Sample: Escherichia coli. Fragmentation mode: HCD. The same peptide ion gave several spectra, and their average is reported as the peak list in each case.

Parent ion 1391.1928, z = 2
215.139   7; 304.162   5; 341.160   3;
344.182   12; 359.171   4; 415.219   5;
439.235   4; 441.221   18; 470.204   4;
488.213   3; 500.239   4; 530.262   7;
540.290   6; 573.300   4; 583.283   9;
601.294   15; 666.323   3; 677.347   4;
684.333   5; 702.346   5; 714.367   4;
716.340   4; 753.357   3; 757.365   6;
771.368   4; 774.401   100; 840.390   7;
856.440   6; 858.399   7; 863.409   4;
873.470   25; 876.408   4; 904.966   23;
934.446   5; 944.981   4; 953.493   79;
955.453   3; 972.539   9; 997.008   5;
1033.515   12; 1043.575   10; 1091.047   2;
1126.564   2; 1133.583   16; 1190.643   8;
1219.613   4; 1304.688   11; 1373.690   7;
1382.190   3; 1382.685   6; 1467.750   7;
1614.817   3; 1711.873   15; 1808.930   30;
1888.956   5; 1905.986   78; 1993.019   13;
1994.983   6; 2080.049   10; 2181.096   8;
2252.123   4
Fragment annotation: y6 at 774.401, y16^2+ at 953.493, y16 at 1905.986, y15 at 1808.930, y7 at 873.470, y15^2+ at 904.966, y3 at 441.221, b5 at 601.294, y14 at 1711.873, y17 at 1993.019, b3 at 344.182, y11 at 1304.688, y9 at 1043.575, y18 at 2080.049, y8 at 972.539, b5-18 at 583.283, y19 at 2181.096, y10 at 1190.643, b8-18 at 858.399, y12 at 1467.750, b2 at 215.139, b4 at 530.262, y4 at 540.290, y14^2+ at 856.440, prec-17^2+ at 1382.685, b6 at 702.346, y16-17 at 1888.956, b6-18 at 684.333, y2 at 304.162, y17^2+ at 997.008, internal-PPPF at 439.235, y21^2+ at 1219.613, internal-PPPFYN at 716.340, y16-17^2+ at 944.981, y20 at 2252.123, b7-18 at 771.368, internal-WAT at 359.171, y5 at 677.347, a5 at 573.300, b8 at 876.408, internal-WAT-18 at 341.160, prec-18^2+ at 1382.190, b9-18 at 955.453, y13 at 1614.817, internal-EWAT at 488.213, y19^2+ at 1091.047, y20^2+ at 1126.564
Best match: TLEWATSSPPPFYNFAVVPHVHER [very high, 99%]
Chemical formula: C131H185N33O35
Cleavages seen: 21 of 23
Protein: Cytochrome bo(3) ubiquinol oxidase subunit 1 (cyoB, P0ABI8)
Protein positions: 538-561
Protein's organism: Escherichia coli
Order not fixed by the main ion series: T1-L2, E23-R24